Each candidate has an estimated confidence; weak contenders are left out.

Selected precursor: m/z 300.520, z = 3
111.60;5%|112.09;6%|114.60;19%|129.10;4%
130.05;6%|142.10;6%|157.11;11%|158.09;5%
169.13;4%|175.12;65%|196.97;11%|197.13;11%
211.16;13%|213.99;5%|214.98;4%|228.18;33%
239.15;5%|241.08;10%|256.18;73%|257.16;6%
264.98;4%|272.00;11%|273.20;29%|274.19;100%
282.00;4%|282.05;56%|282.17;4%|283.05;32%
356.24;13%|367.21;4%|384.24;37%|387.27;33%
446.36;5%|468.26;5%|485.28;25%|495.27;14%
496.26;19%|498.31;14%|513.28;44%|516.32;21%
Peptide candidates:
- RVQEIVR [0.99]
Modified residues: none | Chemical formula: C38H70N14O11 | Calculated monoisotopic mass: 898.5348 Da | Bond coverage: 5 of 6 | Residues whose order the peaks leave open: R1-V2
Ions assigned:
111.60;5% (?)|112.09;6% (immonium R-NH3)|114.60;19% (?)|129.10;4% (?)
130.05;6% (?)|142.10;6% (?)|157.11;11% (y1-H2O)|158.09;5% (y1-NH3)
169.13;4% (?)|175.12;65% (y1)|196.97;11% (?)|197.13;11% (?)
211.16;13% (?)|213.99;5% (?)|214.98;4% (?)|228.18;33% (a2)
239.15;5% (b2-NH3)|241.08;10% (?)|256.18;73% (b2)|257.16;6% (y2-NH3)
264.98;4% (?)|272.00;11% (?)|273.20;29% (?)|274.19;100% (y2)
282.00;4% (?)|282.05;56% (?)|282.17;4% (?)|283.05;32% (?)
356.24;13% (a3)|367.21;4% (b3-NH3)|384.24;37% (b3)|387.27;33% (y3)
446.36;5% (?)|468.26;5% (?)|485.28;25% (a4)|495.27;14% (b4-H2O)
496.26;19% (b4-NH3)|498.31;14% (y4-H2O)|513.28;44% (b4)|516.32;21% (y4)

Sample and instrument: The biological material was derived from Homo sapiens. Peptides were produced with trypsin as the protease. Precursors were fragmented using HCD.